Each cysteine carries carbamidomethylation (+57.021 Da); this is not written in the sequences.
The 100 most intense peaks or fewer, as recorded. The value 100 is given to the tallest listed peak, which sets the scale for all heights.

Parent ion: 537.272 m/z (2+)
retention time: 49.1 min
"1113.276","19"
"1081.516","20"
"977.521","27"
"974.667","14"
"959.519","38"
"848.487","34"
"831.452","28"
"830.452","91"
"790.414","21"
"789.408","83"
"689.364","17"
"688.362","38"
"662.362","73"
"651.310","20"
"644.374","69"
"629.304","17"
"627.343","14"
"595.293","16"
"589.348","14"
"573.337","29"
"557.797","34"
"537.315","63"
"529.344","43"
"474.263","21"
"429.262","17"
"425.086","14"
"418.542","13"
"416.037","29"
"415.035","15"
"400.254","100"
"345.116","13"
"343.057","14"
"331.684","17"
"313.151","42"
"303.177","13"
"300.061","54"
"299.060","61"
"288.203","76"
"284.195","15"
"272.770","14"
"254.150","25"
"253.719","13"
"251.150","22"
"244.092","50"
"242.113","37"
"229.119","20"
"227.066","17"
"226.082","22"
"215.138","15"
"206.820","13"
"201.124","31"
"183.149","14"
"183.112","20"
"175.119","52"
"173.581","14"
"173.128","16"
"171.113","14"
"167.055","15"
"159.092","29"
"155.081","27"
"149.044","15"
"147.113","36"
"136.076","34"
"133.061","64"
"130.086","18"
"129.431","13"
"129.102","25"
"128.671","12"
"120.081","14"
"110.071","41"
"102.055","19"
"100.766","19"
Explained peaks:
mz,ion
175.12,y1 +R
303.18,y2 +Q
529.34,y4 +LL
644.37,y5 +D
830.45,y6 +W
244.09,b2 +DQ
627.34,y5-NH3
226.08,b2-H2O
227.07,b2-NH3
159.09,Imm-W
831.45,y6 isotope
Sequences that fit:
1. DQWDLLQR - 98%
Molecular formula: C47H72N14O15 | Monoisotopic mass: 1072.5302 Da | Protein's organism: Mycobacterium tuberculosis | Measured neutral mass: 1072.529 Da | Order not shown by the fragments: D1-Q2

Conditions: Organisms in this study: Homo sapiens and Mycobacterium tuberculosis H37Rv. Experimental condition: material: exhaled breath condensate; extract: total protein, trypsin digest. Digest: trypsin. The mass spectrometer was Q Exactive HF-X.